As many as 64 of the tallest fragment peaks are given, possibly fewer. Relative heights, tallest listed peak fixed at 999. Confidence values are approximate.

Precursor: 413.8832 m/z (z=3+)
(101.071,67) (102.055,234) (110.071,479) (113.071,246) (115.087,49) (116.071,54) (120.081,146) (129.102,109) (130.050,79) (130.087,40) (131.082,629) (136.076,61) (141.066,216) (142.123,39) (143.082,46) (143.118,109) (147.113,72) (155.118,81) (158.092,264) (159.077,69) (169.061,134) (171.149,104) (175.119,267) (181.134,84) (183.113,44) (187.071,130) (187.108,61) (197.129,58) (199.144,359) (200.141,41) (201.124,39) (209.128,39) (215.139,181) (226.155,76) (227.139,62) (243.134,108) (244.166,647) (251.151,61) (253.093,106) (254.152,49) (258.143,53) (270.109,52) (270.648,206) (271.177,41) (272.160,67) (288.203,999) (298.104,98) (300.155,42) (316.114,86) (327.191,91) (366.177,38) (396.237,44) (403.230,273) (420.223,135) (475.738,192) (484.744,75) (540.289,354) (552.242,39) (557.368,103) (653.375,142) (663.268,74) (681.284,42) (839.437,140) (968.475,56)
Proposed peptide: [+57.0215]-TLEGELHDLR
ID confidence: probable
Elemental formula: C52H86N16O19; Precursor mass error: +1.8 ppm; Matched intensity: 70%; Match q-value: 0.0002; Precursor neutral mass: 1238.628 Da; Residues the ladder does not order: G4-E5
Peak identities: [(102.055, "Imm-E"), (110.071, "Imm-H"), (131.082, "a1"), (158.092, "y1-NH3"), (159.077, "b1"), (169.061, "int. EG-H2O"), (175.119, "y1"), (187.071, "int. EG"), (215.139, "int. LE-CO"), (243.134, "int. LE"), (244.166, "a2"), (251.151, "int. LH"), (253.093, "int. HD"), (254.152, "b2-H2O"), (270.648, "y4^2"), (271.177, "y2-NH3"), (272.160, "b2"), (288.203, "y2"), (298.104, "int. EGE-H2O"), (300.155, "int. LEG"), (316.114, "int. EGE"), (327.191, "y5^2"), (366.177, "int. LHD"), (403.230, "y3"), (420.223, "y7^2"), (475.738, "y8-H2O^2"), (484.744, "y8^2"), (540.289, "y4"), (653.375, "y5"), (839.437, "y7"), (968.475, "y8")]

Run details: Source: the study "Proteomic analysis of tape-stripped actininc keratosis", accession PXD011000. Species: Homo sapiens. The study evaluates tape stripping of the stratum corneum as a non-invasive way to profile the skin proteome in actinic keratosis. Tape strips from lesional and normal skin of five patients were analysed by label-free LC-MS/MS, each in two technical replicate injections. The sample: material: skin stratum corneum (tape strip); clinical group: actinic keratosis lesion. Protease: trypsin. The instrument in this experiment was Q Exactive; ions were fragmented by HCD.